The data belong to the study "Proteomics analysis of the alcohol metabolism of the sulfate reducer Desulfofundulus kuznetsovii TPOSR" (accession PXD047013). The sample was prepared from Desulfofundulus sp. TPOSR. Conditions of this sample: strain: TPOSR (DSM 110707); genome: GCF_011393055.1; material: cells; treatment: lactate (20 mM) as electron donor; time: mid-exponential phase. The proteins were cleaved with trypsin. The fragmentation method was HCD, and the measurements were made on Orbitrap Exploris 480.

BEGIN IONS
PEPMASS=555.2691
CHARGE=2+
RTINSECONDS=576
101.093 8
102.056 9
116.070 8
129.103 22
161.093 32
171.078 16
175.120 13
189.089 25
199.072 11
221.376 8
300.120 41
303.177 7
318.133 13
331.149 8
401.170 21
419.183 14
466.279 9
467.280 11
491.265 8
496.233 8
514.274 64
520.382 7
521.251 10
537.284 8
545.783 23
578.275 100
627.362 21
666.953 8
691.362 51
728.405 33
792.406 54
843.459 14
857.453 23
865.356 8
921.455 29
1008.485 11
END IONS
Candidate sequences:
1) TSETIGM(ox)AQR - very high
PTMs: oxidation on M7
Molecular formula: C43H76N14O18S
Theoretical neutral mass: 1108.5183 Da
Matched intensity: 79%
Cleavages seen: 8 of 9
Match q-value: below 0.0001
Stretches of unproven order: M7-A8
Fragment assignments:
ion	m/z
y1	175.120
y2	303.177
y4	521.251
y5	578.275
y6	691.362
y7	792.406
y8	921.455
y9	1008.485
b2	189.089
b3	318.133
b4	419.183
y5-CH4SO	514.274
y6-CH4SO	627.362
y7-CH4SO	728.405
y8-CH4SO	857.453
y9-NH3^2+	496.233
b2-H2O	171.078
b3-H2O	300.120
b4-H2O	401.170
a2	161.093
immonium E	102.056